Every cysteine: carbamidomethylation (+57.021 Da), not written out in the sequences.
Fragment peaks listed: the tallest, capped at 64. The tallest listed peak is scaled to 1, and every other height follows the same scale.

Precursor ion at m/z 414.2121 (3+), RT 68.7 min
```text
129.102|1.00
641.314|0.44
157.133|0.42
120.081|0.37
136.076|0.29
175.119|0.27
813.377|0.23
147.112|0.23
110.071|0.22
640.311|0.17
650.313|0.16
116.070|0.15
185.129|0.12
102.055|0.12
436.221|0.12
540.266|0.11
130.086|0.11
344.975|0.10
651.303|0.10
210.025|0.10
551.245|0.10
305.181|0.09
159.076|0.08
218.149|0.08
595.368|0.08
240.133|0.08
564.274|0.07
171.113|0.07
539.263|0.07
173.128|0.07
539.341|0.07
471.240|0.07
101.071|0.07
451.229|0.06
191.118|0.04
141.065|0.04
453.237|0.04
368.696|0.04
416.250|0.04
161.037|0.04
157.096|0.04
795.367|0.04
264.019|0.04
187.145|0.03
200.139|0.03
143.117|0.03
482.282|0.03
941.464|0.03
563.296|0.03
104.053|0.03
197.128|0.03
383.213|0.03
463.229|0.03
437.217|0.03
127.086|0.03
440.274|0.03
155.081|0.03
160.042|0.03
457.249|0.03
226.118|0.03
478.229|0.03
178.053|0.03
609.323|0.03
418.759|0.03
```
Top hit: IGEKYVDMSAK, 99%
Elemental formula: C54H89N13O18S
Mass error: -2.0 ppm
Share of listed intensity explained: 43%
Protein match: ATP synthase peripheral stalk subunit OSCP, mitochondrial (Atp5po, Q9DB20)
Organism: Mus musculus
Observed mass: 1239.614 Da
Ion assignments:
* 147.112 = y1
* 218.149 = y2
* 305.181 = y3
* 436.221 = y4
* 551.245 = y5
* 650.313 = y6
* 813.377 = y7
* 941.464 = y8
* 471.240 = y8++
* 564.274 = y10++
* 171.113 = b2
* 129.102 = y1-H2O
* 130.086 = y1-NH3
* 200.139 = y2-H2O
* 795.367 = y7-H2O
* 143.117 = a2
* 478.229 = internal-GEKY
* 102.055 = imm(E)
* 104.053 = imm(M)
* 136.076 = imm(Y)

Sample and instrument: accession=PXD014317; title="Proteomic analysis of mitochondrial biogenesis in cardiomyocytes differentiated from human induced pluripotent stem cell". The study covers Homo sapiens and Mus musculus. Experimental condition: material: heart; time: adult (90 days); extract: mitochondria-enriched protein extract. Proteins were digested with trypsin. Mass spectrometer used: Q Exactive.